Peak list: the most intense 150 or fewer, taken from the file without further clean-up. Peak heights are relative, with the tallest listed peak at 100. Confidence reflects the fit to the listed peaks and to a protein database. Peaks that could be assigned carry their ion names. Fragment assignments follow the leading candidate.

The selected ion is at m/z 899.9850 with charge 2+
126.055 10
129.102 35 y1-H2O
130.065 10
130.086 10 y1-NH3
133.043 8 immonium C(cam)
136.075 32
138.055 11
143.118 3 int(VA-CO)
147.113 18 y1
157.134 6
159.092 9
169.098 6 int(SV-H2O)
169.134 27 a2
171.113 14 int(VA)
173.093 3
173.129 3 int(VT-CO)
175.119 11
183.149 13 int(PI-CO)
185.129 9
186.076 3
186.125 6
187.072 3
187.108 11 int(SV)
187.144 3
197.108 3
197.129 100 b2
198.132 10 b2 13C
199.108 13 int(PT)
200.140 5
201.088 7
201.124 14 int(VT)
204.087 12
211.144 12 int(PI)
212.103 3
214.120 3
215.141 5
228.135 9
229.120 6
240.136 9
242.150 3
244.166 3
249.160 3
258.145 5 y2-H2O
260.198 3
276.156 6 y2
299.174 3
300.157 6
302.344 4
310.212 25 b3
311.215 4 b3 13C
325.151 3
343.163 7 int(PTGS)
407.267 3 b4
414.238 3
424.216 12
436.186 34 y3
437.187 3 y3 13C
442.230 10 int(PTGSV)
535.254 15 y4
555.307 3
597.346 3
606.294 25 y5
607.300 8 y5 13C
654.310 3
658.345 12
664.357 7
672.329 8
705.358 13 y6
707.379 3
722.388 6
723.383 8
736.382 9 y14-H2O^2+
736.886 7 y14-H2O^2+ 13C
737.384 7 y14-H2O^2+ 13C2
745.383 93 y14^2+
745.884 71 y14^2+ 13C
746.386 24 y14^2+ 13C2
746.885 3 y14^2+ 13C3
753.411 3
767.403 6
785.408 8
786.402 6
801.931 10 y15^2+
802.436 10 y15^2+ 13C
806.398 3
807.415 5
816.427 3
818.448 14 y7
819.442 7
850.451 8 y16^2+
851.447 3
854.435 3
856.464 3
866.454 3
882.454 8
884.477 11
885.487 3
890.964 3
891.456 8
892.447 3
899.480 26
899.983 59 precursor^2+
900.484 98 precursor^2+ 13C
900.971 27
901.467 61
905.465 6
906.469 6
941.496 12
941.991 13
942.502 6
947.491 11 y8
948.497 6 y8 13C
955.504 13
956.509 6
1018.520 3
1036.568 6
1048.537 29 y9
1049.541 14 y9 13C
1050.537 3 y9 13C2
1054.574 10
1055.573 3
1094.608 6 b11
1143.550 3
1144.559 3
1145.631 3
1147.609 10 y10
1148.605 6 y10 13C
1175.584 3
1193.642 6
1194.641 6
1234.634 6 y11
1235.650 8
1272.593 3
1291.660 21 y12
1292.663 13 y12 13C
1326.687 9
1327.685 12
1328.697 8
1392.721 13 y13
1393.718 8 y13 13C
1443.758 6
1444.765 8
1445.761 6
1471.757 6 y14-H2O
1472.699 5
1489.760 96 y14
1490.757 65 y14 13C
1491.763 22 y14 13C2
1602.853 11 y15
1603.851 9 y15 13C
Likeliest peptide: VPIPTGSVTELVAVC(+57.02)EK
Probability correct: 99%
Molecular formula: C79H135N19O26S
Precursor error: +0.5 ppm
Bonds covered: 16 of 16
Order not shown by the fragments: none

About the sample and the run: Digestion was done with trypsin.